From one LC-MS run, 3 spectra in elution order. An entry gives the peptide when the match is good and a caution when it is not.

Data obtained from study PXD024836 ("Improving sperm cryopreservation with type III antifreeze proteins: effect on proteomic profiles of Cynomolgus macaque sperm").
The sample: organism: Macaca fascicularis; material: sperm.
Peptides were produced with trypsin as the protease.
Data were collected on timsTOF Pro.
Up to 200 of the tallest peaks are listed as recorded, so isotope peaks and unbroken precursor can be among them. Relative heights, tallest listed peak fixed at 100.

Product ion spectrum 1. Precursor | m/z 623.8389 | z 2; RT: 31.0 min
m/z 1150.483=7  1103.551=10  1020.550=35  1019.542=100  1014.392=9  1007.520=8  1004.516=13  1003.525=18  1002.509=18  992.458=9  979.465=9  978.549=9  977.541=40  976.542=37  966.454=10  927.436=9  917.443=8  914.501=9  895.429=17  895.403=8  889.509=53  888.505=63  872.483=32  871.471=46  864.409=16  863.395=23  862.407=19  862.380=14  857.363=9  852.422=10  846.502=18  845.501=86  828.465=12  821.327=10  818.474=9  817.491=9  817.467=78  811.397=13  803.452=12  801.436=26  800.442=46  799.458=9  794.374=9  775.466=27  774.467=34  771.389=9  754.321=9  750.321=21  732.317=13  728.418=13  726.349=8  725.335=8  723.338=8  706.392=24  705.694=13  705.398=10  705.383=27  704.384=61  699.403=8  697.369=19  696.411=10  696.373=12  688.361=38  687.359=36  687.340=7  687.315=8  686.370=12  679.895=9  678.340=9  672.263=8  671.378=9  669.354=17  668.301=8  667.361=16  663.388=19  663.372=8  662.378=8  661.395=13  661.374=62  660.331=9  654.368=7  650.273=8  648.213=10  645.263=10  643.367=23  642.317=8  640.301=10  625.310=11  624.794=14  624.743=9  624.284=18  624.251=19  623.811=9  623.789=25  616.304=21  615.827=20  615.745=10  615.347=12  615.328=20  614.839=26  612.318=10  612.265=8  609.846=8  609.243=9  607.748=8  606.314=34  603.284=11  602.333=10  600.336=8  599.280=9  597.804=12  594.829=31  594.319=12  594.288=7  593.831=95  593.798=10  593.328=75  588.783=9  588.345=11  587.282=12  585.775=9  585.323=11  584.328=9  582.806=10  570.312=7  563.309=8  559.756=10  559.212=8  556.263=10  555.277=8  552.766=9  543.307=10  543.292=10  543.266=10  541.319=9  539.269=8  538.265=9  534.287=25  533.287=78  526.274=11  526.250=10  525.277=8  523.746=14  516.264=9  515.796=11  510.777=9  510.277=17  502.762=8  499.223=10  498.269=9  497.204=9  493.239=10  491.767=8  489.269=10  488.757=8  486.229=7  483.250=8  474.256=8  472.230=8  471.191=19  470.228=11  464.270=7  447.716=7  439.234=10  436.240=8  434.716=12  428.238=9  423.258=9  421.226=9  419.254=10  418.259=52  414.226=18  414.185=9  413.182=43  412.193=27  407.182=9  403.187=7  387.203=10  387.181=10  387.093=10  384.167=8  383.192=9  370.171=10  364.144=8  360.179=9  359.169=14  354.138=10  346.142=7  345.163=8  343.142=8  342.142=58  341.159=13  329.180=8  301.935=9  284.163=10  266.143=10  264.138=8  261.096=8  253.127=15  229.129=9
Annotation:
418.259 y_4
533.287 y_5
704.384 y_6
817.467 y_7
888.505 y_8
1019.542 y_9
510.277 y_9^2
359.169 b_3
543.292 b_5
516.264 y_5-17
686.370 y_6-18
687.359 y_6-17
799.458 y_7-18
800.442 y_7-17
871.471 y_8-17
436.240 y_8-17^2
1002.509 y_9-17
341.159 b_3-18
342.142 b_3-17
412.193 b_4-18
413.182 b_4-17
525.277 b_5-18
696.373 b_6-18
697.369 b_6-17
811.397 b_7-18
614.839 precursor-18^2
615.328 precursor-17^2
387.181 internal DTIG
414.185 b_4-17 isotope
510.777 y_9^2 isotope
534.287 y_5 isotope
615.827 precursor-17^2 isotope
705.383 y_6 isotope
706.392 y_6 2nd isotope
818.474 y_7 isotope
889.509 y_8 isotope
1020.550 y_9 isotope
Candidate: QVMALK[Carbamyl]DTIGK [90%]
Formula: C53H95N15O17S | Precursor mass error: -9.5 ppm

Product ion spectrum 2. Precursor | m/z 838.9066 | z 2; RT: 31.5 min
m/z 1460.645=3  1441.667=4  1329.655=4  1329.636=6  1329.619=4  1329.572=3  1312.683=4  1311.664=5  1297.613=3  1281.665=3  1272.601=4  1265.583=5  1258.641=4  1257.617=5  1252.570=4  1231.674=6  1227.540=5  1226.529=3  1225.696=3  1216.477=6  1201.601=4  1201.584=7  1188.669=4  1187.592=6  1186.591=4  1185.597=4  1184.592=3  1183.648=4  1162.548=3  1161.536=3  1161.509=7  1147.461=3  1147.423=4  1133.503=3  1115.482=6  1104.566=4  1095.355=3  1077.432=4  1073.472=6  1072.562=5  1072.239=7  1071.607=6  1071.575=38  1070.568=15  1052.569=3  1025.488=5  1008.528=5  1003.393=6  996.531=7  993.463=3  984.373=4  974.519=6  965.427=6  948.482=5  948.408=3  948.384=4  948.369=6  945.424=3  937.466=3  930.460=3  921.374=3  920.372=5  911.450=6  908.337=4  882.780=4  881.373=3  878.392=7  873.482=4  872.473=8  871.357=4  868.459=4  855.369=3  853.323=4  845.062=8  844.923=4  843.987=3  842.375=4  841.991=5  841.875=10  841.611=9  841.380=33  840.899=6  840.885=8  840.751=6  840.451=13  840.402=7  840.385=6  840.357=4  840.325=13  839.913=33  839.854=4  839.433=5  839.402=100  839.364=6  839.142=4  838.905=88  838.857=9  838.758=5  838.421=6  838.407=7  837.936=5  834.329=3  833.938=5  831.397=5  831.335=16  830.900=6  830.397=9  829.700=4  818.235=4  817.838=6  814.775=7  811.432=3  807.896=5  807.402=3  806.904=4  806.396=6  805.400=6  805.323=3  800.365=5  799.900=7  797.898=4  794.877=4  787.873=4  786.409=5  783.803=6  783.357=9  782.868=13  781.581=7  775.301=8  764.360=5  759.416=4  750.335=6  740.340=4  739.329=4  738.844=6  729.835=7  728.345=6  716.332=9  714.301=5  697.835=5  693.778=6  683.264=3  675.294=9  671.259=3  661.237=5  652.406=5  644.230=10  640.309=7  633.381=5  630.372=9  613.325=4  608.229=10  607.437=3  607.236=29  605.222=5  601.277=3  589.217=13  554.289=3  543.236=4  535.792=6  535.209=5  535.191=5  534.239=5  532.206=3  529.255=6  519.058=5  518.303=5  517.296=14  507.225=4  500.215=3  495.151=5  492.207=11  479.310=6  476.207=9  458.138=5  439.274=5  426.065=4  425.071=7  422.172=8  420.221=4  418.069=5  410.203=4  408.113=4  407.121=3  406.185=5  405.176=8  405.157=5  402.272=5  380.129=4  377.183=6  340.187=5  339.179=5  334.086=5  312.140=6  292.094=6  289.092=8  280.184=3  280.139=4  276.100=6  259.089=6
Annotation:
402.272 y_4
517.296 y_5
630.372 y_6
872.473 y_8
1070.568 y_10
535.792 y_10^2
1185.597 y_11
1329.655 y_13
738.844 y_14^2
405.176 b_4
492.207 b_5
607.236 b_6
805.323 b_8
1052.569 y_10-18
1311.664 y_13-18
729.835 y_14-18^2
543.236 b_6-64
589.217 b_6-18
855.369 b_9-64
1329.572 b_13-17
1441.667 b_14-18
377.183 a_4
806.904 precursor-64^2
830.397 precursor-17^2
838.905 precursor^2
518.303 y_5 isotope
807.402 precursor-64^2 isotope
830.900 precursor-17^2 isotope
831.397 precursor-17^2 2nd isotope
839.402 precursor^2 isotope
873.482 y_8 isotope
1186.591 y_11 isotope
1187.592 y_11 2nd isotope
Candidate: LSM[Oxidation]GSDPTNQIDALAK [99%]
Formula: C69H117N19O27S | Precursor mass error: -6.0 ppm

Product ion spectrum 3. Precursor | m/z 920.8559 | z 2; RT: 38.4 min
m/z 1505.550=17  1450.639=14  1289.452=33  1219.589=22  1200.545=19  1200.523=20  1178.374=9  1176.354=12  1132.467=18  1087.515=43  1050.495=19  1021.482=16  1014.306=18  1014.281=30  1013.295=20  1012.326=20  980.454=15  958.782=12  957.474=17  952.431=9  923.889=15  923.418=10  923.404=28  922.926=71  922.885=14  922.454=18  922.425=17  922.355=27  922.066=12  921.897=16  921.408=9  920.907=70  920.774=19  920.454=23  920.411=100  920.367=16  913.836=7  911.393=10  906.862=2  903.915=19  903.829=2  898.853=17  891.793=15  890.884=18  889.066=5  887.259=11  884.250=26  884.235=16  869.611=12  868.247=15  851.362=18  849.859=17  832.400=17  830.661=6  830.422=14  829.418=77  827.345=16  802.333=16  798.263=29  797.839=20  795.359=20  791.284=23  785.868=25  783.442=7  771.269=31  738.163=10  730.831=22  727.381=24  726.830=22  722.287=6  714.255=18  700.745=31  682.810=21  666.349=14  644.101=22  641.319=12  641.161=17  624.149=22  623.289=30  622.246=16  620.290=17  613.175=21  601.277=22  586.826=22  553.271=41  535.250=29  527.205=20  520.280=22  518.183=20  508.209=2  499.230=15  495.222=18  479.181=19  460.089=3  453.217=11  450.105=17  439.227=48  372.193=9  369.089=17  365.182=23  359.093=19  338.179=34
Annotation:
338.179 y_2
439.227 y_3
553.271 y_4
666.349 y_5
829.418 y_6
957.474 y_7
1200.545 y_9
1450.639 y_11
641.161 b_5
884.250 b_7
1012.326 b_8
535.250 y_8-17^2
460.089 b_4-18
613.175 a_5
830.422 y_6 isotope
Candidate: C[Pyro-carbamidomethyl]SC[Carbamidomethyl]SYNEQYLNTYR [75%]